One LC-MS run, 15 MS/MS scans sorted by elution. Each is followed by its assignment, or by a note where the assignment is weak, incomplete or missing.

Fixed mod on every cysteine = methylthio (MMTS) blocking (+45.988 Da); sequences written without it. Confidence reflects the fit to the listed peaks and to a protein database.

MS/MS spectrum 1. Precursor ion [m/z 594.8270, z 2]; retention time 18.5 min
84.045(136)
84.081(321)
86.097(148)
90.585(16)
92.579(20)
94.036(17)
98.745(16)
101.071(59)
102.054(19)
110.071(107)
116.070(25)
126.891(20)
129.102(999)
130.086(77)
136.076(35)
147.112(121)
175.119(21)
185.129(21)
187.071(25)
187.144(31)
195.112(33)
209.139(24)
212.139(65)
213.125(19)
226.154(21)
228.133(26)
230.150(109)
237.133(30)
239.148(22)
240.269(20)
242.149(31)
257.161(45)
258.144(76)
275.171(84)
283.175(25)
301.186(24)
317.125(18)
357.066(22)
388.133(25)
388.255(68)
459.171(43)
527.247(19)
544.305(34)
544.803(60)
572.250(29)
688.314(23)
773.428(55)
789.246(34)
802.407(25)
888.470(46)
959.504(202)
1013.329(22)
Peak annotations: 147.112 y1, 275.171 y2, 388.255 y3, 888.470 y7, 959.504 y8, 544.305 y9^2+, 230.150 b2, 301.186 b3, 688.314 b6, 129.102 y1-H2O, 130.086 y1-NH3, 257.161 y2-H2O, 258.144 y2-NH3, 212.139 b2-H2O, 213.125 b2-NH3, 283.175 b3-H2O, 527.247 b5-H2O, 388.133 int(DEE[+14.0157]), 459.171 int(ADEE[+14.0157]), 84.045 Imm-E-H2O, 84.081 Imm-K-NH3, 86.097 Imm-L/I, 101.071 Imm-Q, 102.054 Imm-E
First choice: TKADEE[+14.0157]LLQK, more likely than not / TKADE[+14.0157]ELLQK, less likely
The site of the modification is ambiguous.

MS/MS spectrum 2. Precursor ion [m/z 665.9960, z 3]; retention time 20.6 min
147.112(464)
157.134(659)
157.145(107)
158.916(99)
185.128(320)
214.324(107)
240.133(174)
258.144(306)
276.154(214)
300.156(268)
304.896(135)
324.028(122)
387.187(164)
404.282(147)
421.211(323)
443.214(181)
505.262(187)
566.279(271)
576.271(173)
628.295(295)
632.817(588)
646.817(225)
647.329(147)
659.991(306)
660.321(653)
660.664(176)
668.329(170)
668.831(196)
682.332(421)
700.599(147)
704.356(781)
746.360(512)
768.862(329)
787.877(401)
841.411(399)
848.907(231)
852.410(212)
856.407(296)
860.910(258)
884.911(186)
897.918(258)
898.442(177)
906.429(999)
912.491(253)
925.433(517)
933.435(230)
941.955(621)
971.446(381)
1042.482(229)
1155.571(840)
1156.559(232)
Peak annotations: 147.112 y1, 276.154 y2, 505.262 y4, 704.356 y6, 841.411 y7, 421.211 y7^2+, 848.907 y14^2+, 566.279 y14^3+, 906.429 y15^2+, 941.955 y16^2+, 185.128 b2, 300.156 b3, 443.214 b4, 912.491 b8, 1155.571 b10, 646.817 b11^2+, 682.332 b12^2+, 746.360 b13^2+, 860.910 b15^2+, 925.433 b16^2+, 258.144 y2-H2O, 387.187 y3-NH3, 768.862 y13-NH3^2+, 897.918 y15-NH3^2+, 933.435 y16-NH3^2+, 787.877 b14-H2O^2+, 852.410 b15-NH3^2+, 157.134 a2, 659.991 parent-H2O^3+, 660.321 parent-NH3^3+
First choice: LADE[+14.0157]LRAEQDHAQTQEK, more likely than not / LADELRAE[+14.0157]QDHAQTQEK, less likely
The site of the modification is ambiguous.

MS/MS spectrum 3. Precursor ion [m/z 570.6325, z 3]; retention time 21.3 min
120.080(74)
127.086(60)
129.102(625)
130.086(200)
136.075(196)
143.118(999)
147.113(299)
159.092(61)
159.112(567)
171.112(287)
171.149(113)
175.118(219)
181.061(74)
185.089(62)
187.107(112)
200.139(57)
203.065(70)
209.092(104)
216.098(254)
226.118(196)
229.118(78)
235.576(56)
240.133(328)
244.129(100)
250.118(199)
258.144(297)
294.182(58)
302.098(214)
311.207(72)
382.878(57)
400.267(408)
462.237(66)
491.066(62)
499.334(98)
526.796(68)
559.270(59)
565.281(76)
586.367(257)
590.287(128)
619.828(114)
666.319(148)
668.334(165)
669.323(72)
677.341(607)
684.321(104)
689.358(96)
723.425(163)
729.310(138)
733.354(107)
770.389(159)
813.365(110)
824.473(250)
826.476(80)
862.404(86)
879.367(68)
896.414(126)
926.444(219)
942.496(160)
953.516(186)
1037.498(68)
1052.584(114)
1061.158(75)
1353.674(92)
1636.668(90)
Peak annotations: 175.118 y1, 400.267 y3, 499.334 y4, 586.367 y5, 723.425 y6, 824.473 y7, 953.516 y8, 1052.584 y9, 526.796 y9^2+, 619.828 y11^2+, 1353.674 y12, 677.341 y12^2+, 770.389 y14^2+, 171.112 b2, 258.144 b3, 668.334 y12-H2O^2+, 240.133 b3-H2O, 143.118 a2, 159.112 int(SV-CO), 187.107 int(SV), 229.118 int(EV), 302.098 int(N[+0.9840]GE)
First choice: GISVN[+0.9840]GEVETHSVPKR, highly likely

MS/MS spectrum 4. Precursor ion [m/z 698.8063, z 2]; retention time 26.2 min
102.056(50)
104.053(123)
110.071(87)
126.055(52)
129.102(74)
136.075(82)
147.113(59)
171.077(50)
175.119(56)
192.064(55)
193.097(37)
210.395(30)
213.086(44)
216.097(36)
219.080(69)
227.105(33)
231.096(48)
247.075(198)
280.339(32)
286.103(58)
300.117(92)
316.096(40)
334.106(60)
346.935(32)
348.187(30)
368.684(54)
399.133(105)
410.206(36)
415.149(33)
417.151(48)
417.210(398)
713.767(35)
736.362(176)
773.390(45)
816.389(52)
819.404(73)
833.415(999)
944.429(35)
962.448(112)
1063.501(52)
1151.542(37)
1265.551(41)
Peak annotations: 175.119 y1, 736.362 y6, 368.684 y6^2+, 833.415 y7, 417.210 y7^2+, 962.448 y8, 1063.501 y9, 1265.551 y11, 247.075 b2, 334.106 b3, 816.389 y7-NH3, 316.096 b3-H2O, 219.080 a2, 213.086 int(TE-H2O), 231.096 int(TE), 102.056 Imm-E, 104.053 Imm-M, 136.075 Imm-Y
First choice: MDSTEPPYSE[+14.0157]AR, highly likely

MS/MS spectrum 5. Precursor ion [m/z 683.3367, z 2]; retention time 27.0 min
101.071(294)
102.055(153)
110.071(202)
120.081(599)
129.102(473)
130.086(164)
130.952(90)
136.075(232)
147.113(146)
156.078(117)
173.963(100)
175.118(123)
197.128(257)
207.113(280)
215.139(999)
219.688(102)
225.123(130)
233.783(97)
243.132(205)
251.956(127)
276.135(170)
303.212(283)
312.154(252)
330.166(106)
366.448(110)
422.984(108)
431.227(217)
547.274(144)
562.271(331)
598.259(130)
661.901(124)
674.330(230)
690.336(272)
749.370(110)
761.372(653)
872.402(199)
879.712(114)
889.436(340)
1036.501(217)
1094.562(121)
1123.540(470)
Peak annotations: 147.113 y1, 303.212 y2, 547.274 y4, 690.336 y5, 761.372 y6, 889.436 y7, 1036.501 y8, 1123.540 y9, 562.271 y9^2+, 243.132 b2, 330.166 b3, 129.102 y1-H2O, 130.086 y1-NH3, 872.402 y7-NH3, 225.123 b2-H2O, 312.154 b3-H2O, 102.055 a1, 215.139 a2, 674.330 parent-H2O^2+, 276.135 int(FQ), 101.071 Imm-Q, 120.081 Imm-F
First choice: ELSFQAE[+14.0157]EDRK, more likely than not / ELSFQAEE[+14.0157]DRK, less likely
The site of the modification is ambiguous.

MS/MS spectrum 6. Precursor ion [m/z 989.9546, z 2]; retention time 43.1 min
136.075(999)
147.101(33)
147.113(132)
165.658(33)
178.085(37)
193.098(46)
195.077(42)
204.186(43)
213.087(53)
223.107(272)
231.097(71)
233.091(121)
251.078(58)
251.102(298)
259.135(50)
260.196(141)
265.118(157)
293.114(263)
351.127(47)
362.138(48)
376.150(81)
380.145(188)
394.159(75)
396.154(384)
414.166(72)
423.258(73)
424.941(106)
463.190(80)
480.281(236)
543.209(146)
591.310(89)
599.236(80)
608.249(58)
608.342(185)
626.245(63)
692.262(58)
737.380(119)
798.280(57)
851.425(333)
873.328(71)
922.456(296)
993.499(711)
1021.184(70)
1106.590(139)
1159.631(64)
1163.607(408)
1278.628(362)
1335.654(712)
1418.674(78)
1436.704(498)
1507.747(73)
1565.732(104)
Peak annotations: 147.113 y1, 260.196 y2, 423.258 y3, 480.281 y4, 608.342 y5, 737.380 y6, 851.425 y7, 922.456 y8, 993.499 y9, 1106.590 y10, 1163.607 y11, 1278.628 y12, 1335.654 y13, 1436.704 y14, 1565.732 y15, 251.102 b2, 414.166 b3, 543.209 b4, 873.328 b8, 591.310 y5-NH3, 1418.674 y14-H2O, 233.091 b2-H2O, 396.154 b3-H2O, 626.245 b5-H2O, 798.280 b7-H2O, 223.107 a2, 213.087 int(ET-H2O), 231.097 int(ET), 265.118 int(YE-CO), 293.114 int(YE), 376.150 int(YET-H2O), 380.145 int(SYE), 394.159 int(YET), 136.075 Imm-Y
First choice: YSYETGN[+0.9840]GIAANEQGYLK, almost certain

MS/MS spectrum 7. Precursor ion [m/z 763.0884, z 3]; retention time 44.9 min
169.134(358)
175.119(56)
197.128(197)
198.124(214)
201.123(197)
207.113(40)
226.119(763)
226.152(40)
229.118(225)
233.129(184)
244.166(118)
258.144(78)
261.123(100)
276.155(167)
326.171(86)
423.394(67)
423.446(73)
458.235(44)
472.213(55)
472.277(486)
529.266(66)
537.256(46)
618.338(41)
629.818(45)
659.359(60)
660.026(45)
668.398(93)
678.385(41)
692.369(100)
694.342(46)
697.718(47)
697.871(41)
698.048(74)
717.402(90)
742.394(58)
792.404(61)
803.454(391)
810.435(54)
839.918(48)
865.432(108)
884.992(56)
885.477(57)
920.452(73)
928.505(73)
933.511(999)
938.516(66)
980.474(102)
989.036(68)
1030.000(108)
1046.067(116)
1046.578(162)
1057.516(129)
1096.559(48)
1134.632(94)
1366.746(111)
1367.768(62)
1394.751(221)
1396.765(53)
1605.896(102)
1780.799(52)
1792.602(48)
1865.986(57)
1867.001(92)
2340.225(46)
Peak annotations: 276.155 y2, 472.277 y4, 668.398 y6, 1605.896 y14, 803.454 y14^2+, 884.992 y15^2+, 933.511 y16^2+, 1046.067 y18^2+, 697.718 y18^3+, 197.128 b2, 810.435 b14^2+, 258.144 y2-H2O, 989.036 y17-NH3^2+, 169.134 a2, 198.124 int(PQ-CO), 201.123 int(VE-CO), 226.119 int(PQ), 229.118 int(VE), 233.129 int(PY-CO), 261.123 int(PY), 326.171 int(PVE), 698.048 y18^3+ isotope
First choice: PVPQPYPVERPVPYPVPVEK, highly likely

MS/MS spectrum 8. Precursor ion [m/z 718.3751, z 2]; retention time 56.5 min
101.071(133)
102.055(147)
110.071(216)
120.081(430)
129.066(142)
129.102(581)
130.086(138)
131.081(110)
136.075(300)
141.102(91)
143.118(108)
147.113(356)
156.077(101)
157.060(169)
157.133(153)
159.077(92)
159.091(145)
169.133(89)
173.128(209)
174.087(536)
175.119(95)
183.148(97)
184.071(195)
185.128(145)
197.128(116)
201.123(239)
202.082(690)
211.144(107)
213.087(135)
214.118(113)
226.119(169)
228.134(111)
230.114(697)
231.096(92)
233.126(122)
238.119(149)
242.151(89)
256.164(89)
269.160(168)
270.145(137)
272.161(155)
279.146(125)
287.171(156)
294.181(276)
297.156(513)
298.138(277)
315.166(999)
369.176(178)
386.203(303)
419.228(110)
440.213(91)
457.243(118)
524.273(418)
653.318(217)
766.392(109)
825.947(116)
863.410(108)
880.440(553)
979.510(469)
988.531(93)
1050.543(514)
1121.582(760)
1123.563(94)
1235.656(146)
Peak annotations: 147.113 y1, 294.181 y2, 524.273 y4, 653.318 y5, 766.392 y6, 880.440 y7, 979.510 y8, 1050.543 y9, 1121.582 y10, 202.082 b2, 315.166 b3, 386.203 b4, 457.243 b5, 129.102 y1-H2O, 130.086 y1-NH3, 419.228 y3-H2O, 863.410 y7-NH3, 184.071 b2-H2O, 297.156 b3-H2O, 298.138 b3-NH3, 369.176 b4-NH3, 440.213 b5-NH3, 174.087 a2, 287.171 a3, 157.133 int(LA-CO), 173.128 int(SL-CO), 185.128 int(LA), 201.123 int(SL), 213.087 int(SE[+14.0157]-H2O), 214.118 int(VN), 228.134 int(NL), 231.096 int(SE[+14.0157]), 242.151 int(AAV), 256.164 int(LAA), 272.161 int(SLA), 102.055 Imm-E, 120.081 Imm-F
First choice: NSLAAVNLESE[+14.0157]FK, highly likely

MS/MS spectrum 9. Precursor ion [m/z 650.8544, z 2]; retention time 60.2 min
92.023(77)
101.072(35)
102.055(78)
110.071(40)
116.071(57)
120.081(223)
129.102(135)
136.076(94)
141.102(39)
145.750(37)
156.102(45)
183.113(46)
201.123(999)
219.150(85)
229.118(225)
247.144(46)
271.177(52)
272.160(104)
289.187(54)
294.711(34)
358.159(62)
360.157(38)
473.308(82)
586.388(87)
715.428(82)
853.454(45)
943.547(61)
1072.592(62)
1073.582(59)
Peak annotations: none
First choice: no reliable match

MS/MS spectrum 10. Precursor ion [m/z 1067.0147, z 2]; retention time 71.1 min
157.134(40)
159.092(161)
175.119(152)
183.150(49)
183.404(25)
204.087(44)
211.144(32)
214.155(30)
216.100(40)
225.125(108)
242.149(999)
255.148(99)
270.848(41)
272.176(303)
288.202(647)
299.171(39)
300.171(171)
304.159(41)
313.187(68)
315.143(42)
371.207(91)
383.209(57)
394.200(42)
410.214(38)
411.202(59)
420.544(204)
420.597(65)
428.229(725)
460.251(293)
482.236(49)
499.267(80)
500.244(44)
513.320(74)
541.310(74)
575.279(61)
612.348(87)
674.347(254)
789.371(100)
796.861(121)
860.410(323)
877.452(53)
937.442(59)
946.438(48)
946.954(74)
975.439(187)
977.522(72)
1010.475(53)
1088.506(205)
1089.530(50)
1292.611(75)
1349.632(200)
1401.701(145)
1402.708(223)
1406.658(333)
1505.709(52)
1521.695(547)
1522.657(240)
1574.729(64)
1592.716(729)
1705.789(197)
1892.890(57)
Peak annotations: 175.119 y1, 288.202 y2, 460.251 y4, 575.279 y5, 674.347 y6, 789.371 y7, 860.410 y8, 975.439 y9, 1088.506 y10, 1292.611 y12, 1349.632 y13, 1406.658 y14, 1521.695 y15, 1592.716 y16, 796.861 y16^2+, 1705.789 y17, 946.438 y18^2+, 1010.475 y19^2+, 242.149 b2, 428.229 b3, 541.310 b4, 612.348 b5, 937.442 y18-H2O^2+, 225.125 b2-NH3, 410.214 b3-H2O, 411.202 b3-NH3, 214.155 a2, 513.320 a4, 272.176 int(WI-CO), 300.171 int(WI), 315.143 int(QW), 371.207 int(WIA), 499.267 int(QWIA), 159.092 Imm-W
First choice: LQWIAN[+0.9840]GGGFIDADVDGDLR, almost certain

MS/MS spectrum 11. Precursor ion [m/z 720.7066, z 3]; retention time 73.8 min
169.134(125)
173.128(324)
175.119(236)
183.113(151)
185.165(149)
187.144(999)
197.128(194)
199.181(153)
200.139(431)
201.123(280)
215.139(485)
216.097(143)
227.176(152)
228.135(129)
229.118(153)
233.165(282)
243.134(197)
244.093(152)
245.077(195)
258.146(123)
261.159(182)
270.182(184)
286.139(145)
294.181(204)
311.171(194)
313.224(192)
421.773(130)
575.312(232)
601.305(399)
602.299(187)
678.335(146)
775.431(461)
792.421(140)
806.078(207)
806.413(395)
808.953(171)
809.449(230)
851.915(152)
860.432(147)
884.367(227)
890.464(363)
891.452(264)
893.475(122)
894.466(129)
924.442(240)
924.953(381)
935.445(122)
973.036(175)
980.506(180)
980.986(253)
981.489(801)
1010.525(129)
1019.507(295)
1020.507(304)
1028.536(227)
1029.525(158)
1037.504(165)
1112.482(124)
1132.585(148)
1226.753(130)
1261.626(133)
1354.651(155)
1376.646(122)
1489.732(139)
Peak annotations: 575.312 y4, 775.431 y6, 890.464 y7, 1019.507 y8, 1132.585 y9, 1261.626 y10, 1376.646 y11, 1489.732 y12, 924.442 y15^2+, 980.986 y16^2+, 200.139 b2, 313.224 b3, 1028.536 b9, 258.146 y2-H2O, 183.113 b2-NH3, 1010.525 b9-H2O, 1020.507 y8 isotope
First choice: AKLEQTLDELEDSLE[+14.0157]REK, about even / AKLEQTLDELEDSLER[+14.0157]EK, less likely / AKLEQTLDELEDSLERE[+14.0157]K, less likely
The site of the modification is ambiguous.

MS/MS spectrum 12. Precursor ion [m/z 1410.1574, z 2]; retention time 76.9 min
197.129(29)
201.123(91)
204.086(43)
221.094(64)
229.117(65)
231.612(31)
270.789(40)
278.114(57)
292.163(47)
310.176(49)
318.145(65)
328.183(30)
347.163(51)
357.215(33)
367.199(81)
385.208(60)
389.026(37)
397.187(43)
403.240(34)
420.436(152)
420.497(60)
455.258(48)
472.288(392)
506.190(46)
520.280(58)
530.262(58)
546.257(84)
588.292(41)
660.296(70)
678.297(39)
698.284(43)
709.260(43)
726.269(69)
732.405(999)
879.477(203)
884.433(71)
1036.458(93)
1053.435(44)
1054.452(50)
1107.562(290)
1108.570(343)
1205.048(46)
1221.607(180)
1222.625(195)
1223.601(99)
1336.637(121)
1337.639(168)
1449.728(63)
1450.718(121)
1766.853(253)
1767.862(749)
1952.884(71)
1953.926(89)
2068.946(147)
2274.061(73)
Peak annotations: 472.288 y4, 732.405 y6, 879.477 y7, 1107.562 y9, 1221.607 y10, 1336.637 y11, 1449.728 y12, 1766.853 y15, 1952.884 y17, 229.117 b2, 328.183 b3, 385.208 b4, 1053.435 b10, 455.258 y4-NH3, 310.176 b3-H2O, 367.199 b4-H2O, 530.262 b5-H2O, 201.123 a2, 357.215 a4, 221.094 int(GY), 278.114 int(GYG), 318.145 int(PGY), 546.257 int(PGYID), 660.296 int(PGYIDN), 1108.570 y9 isotope, 1337.639 y11 isotope
First choice: EVVGYGFN[+0.9840]GEPGYIDNPMFPYPSIR, highly likely

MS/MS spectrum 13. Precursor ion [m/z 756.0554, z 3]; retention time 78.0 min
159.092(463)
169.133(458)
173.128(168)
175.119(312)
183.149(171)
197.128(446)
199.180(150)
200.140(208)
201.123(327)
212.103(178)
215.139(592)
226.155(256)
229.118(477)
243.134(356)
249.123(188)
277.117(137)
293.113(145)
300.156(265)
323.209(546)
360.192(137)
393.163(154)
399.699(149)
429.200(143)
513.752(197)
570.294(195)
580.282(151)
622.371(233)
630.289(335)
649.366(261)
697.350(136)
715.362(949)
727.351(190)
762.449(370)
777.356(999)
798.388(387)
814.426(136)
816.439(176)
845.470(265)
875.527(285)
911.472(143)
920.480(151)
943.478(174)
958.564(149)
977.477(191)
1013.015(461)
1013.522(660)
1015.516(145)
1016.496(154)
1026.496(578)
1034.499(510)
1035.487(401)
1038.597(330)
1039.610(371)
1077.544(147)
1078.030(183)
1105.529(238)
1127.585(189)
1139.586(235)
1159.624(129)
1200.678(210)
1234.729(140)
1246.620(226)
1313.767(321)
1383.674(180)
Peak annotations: 393.163 y3, 715.362 y6, 814.426 y7, 943.478 y8, 1127.585 y10, 1015.516 y18^2+, 580.282 b5, 727.351 b6, 798.388 b7, 399.699 b7^2+, 911.472 b8, 1026.496 b9, 513.752 b9^2+, 1139.586 b10, 570.294 b10^2+, 300.156 int(AID), 323.209 int(PPK)
First choice: HVNTQFAIDLIAEVPPKPCK, highly likely

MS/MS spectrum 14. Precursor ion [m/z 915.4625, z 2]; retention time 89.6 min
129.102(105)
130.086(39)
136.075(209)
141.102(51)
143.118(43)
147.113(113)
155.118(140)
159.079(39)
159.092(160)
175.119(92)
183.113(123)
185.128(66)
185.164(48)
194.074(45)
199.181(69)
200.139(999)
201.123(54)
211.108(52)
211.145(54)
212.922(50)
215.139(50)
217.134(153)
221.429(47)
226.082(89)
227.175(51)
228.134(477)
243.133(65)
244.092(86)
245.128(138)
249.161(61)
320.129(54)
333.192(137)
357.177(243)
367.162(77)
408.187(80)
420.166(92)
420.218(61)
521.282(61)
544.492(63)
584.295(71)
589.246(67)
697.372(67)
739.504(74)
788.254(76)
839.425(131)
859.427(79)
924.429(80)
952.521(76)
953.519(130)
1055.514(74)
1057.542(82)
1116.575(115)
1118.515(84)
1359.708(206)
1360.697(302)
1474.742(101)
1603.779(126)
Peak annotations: 147.113 y1, 333.192 y2, 839.425 y6, 952.521 y7, 1359.708 y10, 228.134 b2, 357.177 b3, 129.102 y1-H2O, 130.086 y1-NH3, 211.108 b2-NH3, 200.139 a2, 183.113 int(LS-H2O), 201.123 int(LS), 215.139 int(IE-CO), 217.134 int(PF-CO), 226.082 int(EN-H2O), 243.133 int(IE), 244.092 int(EN), 245.128 int(PF), 136.075 Imm-Y, 159.092 Imm-W
First choice: NIENPFYIE[+14.0157]LSYWK, highly likely

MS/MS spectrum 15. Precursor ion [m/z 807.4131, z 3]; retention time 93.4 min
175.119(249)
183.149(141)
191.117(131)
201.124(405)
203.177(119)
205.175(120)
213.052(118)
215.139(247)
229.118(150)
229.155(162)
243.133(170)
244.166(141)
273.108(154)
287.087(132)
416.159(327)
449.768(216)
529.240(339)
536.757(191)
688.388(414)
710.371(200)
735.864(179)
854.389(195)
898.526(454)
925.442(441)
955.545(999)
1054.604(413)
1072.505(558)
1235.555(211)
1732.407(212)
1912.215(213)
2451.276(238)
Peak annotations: 688.388 y6, 898.526 y8, 449.768 y8^2+, 955.545 y9, 1054.604 y10, 416.159 b3, 529.240 b4, 854.389 b7, 925.442 b8, 1072.505 b9, 536.757 b9^2+, 1235.555 b10, 201.124 y2-NH3, 229.118 int(EV), 273.108 int(E[+14.0157]E)
First choice: YDHLPEVAFYMVGPIE[+14.0157]EVVAK, about even / YDHLPEVAFYMVGPIEE[+14.0157]VVAK, about even
The site of the modification is ambiguous.

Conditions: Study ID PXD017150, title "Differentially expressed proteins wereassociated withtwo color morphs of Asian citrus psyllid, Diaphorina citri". Sample source (organism): Diaphorina citri. The study compares protein profiles of blue and non-blue (gray and yellow) color morphs of the Asian citrus psyllid, which differ in flight capacity and in how efficiently they transmit the Huanglongbing-associated bacterium. It also asks how infection with that bacterium changes the abundance of immunity-related proteins in each morph. Cleavage enzyme: trypsin. Acquisition instrument: Q Exactive.